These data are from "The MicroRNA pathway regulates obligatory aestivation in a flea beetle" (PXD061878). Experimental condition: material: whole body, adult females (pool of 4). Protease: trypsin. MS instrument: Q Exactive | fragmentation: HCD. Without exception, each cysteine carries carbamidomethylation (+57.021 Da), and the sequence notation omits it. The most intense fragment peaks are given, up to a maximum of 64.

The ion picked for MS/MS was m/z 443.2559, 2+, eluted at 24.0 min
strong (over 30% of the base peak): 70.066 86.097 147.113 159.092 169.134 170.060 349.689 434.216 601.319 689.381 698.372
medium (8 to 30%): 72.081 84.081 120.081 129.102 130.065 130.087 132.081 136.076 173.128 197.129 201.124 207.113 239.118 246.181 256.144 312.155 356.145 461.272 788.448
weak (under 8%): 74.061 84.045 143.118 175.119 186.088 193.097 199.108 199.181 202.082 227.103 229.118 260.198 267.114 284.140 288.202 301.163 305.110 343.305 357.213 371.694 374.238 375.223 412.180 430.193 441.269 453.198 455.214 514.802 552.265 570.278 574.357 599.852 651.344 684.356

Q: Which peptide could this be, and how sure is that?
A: PVDISNIK
Posterior probability: 0.99
Other possibilities: none

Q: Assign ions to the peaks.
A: 70.066 -> P immonium | 72.081 -> V immonium | 84.081 -> K-NH3 immonium | 86.097 -> L/I immonium | 129.102 -> y1-H2O | 130.087 -> y1-NH3 | 147.113 -> y1 | 169.134 -> a2 | 197.129 -> b2 | 260.198 -> y2 | 312.155 -> b3 | 357.213 -> y3-NH3 | 374.238 -> y3 | 430.193 -> DISN internal | 461.272 -> y4 | 574.357 -> y5 | 689.381 -> y6 | 788.448 -> y7

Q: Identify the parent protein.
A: transketolase (PSYICH_LOCUS14143, A0A9P0DD90), residues 295 to 302.

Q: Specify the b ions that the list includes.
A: b2 and b3.